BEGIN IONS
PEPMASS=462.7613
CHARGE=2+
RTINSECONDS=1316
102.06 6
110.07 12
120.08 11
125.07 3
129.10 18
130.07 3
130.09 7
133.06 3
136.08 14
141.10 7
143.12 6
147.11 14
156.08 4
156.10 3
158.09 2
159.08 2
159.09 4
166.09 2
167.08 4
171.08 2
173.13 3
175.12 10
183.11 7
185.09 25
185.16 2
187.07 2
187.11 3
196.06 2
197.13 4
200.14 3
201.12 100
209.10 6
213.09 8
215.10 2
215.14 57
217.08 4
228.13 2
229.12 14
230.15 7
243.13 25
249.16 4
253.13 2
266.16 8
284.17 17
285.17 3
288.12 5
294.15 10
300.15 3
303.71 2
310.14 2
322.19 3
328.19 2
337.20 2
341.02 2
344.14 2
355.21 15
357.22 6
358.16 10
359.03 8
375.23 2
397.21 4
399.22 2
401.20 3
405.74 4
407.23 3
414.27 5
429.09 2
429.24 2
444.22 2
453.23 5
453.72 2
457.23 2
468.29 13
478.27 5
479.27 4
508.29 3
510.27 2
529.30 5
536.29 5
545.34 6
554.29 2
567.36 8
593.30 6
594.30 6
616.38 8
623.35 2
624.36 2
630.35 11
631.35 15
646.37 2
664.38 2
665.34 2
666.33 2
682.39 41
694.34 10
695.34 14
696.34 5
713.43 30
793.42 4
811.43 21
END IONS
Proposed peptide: LEDVIAHK
Est. probability: 99%
Modifications: none
Matched intensity: 37%
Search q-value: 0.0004
Cleavage: one end was not made by the enzyme
Residues whose order the peaks leave open: none
Interpreted peaks:
y1 147.11
y2 284.17
y3 355.21
y4 468.29
y5 567.36
y6 682.39
y7 811.43
b2 243.13
b3 358.16
b4 457.23
y1-H2O 129.10
y1-NH3 130.09
y2-H2O 266.16
y3-H2O 337.20
y6-H2O 664.38
y7-H2O 793.42
y7-H2O++ 397.21
a2 215.14
a4 429.24
int. IAH 322.19
int. DVI 328.19
int. EDV 344.14
immonium E 102.06
immonium H 110.07

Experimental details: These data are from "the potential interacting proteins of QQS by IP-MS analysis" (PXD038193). The sample derives from Arabidopsis thaliana. Sample details: material: anthers; time: flower stage 12-15; genotype: QQS overexpression (35S:QQS-GFP); extract: anti-GFP immunoprecipitation. The protease here was trypsin. MS/MS on LTQ, fragmentation by HCD.